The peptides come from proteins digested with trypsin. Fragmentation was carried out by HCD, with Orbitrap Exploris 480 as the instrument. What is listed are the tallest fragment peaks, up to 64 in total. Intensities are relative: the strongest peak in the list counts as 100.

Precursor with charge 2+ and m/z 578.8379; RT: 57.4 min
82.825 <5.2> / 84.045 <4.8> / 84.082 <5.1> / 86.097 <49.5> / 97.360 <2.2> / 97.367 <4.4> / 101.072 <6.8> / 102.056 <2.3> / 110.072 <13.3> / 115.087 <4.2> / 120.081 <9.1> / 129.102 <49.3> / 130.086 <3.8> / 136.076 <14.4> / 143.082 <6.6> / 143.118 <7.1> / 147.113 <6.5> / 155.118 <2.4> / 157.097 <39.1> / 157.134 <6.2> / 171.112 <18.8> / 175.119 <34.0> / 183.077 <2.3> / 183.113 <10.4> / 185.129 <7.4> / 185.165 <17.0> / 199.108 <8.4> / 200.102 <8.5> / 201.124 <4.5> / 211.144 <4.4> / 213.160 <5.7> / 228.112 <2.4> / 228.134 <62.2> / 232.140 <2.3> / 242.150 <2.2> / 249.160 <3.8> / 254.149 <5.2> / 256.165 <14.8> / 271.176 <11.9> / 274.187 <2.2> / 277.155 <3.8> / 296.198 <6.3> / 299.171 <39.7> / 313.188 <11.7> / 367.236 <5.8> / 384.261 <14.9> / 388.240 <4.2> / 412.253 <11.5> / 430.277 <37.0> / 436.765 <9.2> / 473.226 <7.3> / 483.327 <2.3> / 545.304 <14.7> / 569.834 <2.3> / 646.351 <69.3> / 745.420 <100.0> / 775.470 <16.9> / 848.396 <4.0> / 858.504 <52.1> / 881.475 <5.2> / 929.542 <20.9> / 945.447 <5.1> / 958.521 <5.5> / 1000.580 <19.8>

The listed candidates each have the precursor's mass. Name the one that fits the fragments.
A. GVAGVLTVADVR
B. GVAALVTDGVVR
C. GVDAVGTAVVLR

Candidate B.

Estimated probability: 99%
Peak annotations: 86.097: L/I immonium, 115.087: internal AA-CO, 129.102: a_2, 143.082: internal AA, 143.118: internal VA-CO, 157.097: b_2, 157.134: internal AL-CO, 171.112: internal VA, 175.119: y_1, 183.113: internal VT-H2O, 185.129: internal AL, 185.165: internal LV-CO, 201.124: internal VT, 213.160: internal LV, 228.134: b_3, 242.150: internal VAA, 256.165: internal AAL, 271.176: a_4, 274.187: y_2, 299.171: b_4, 384.261: a_5, 412.253: b_5, 430.277: y_4, 545.304: y_5, 569.834: prec-H2O²⁺, 646.351: y_6, 745.420: y_7, 858.504: y_8, 929.542: y_9, 1000.580: y_10